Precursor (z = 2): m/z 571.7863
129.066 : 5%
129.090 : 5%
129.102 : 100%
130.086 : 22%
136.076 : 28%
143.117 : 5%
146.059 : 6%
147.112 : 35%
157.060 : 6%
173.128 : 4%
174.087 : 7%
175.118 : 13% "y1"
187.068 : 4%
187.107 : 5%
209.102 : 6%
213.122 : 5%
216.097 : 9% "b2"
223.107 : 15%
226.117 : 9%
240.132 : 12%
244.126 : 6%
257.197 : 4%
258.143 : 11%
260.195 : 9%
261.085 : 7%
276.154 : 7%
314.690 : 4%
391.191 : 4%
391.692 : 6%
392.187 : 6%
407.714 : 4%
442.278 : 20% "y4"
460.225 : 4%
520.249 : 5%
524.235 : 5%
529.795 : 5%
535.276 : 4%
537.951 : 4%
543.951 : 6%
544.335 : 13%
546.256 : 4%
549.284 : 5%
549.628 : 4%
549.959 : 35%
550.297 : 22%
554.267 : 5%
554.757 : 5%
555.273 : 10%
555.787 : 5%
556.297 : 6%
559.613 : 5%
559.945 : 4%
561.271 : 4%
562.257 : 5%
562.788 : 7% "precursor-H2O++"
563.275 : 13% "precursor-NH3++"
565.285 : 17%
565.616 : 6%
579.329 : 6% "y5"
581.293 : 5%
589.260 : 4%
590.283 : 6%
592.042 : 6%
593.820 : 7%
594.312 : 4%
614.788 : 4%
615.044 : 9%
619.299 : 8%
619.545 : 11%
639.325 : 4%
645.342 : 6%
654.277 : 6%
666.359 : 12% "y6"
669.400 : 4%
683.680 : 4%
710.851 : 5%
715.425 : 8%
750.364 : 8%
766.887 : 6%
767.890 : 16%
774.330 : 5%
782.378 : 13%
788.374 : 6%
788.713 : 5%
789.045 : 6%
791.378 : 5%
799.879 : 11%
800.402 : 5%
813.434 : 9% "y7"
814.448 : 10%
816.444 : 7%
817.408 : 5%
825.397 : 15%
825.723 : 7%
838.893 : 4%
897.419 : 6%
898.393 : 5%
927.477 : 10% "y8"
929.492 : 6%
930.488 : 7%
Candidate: NTNFSHPAVR
Confidence in the match: 90%
Modified residues: none
Chemical formula: C49H75N17O15
Calculated monoisotopic mass: 1141.5629 Da
Mass error: -4.2 ppm
Backbone bonds with an ion: 6 of 9
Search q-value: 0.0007

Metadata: The biological material was derived from Cricetulus griseus. Conditions of this sample: strain: CHO-K1 (monoclonal antibody producing); material: cells; medium: SFM-II; treatment: temperature shift to 31 °C. Proteolysis was carried out with trypsin. Run on Orbitrap Eclipse, fragmented with HCD.